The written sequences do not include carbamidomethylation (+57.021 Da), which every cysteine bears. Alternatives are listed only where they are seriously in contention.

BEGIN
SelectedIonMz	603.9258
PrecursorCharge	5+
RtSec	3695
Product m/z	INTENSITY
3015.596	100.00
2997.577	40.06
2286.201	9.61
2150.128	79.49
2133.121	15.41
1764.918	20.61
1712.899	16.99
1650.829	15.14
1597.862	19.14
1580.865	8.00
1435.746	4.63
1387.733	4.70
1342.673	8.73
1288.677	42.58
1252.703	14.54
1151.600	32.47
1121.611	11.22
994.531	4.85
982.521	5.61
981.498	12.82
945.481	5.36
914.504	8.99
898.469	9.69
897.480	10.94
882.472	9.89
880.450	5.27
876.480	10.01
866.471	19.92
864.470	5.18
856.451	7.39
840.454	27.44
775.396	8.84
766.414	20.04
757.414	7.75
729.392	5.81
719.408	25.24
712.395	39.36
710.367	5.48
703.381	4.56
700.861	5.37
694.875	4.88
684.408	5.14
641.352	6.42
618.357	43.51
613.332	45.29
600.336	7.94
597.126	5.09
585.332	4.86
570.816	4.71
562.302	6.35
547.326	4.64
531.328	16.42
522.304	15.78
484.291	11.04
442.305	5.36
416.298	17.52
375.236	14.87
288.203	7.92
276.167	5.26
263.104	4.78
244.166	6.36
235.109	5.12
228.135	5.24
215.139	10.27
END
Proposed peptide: LRVDEVQGKNLLTNFHGLDFTSDKLR [0.99]
Mods: none; Calculated mass: 3014.5938 Da; Share of listed intensity explained: 73%; Bonds covered: 19 of 25; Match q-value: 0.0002; Protein match: Small ribosomal subunit protein eS1 (RPS1, P40910); Location: 86-111; Protein's organism: Candida albicans; Measured neutral mass: 3014.593 Da
Fragment ions:
288.203 y2
416.298 y3
531.328 y4
618.357 y5
719.408 y6
866.471 y7
981.498 y8
1151.600 y10
1288.677 y11
1435.746 y12
775.396 y13^2
1650.829 y14
882.472 y15^2
484.291 b4
613.332 b5
712.395 b6
840.454 b7
897.480 b8
1252.703 b11
1580.865 b14
864.470 b15^2
641.352 b17^3
2150.128 b19
766.414 b20^3
600.336 y5-H2O
2286.201 y20-H2O
880.450 b8-NH3
1121.611 b10-H2O
2133.121 b19-NH3
585.332 a5
684.408 a6
3015.596 p
215.139 int. LT
228.135 int. VQ
235.109 int. DF-CO
263.104 int. DF

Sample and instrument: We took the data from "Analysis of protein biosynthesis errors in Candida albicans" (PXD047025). The biological source of the sample is Candida albicans. Sample details: strain: T0; genotype: wild type; material: cells; medium: YPD; time: exponential phase (OD 1.0-1.5). Cleaved with trypsin. Mass spectrometer: Q Exactive.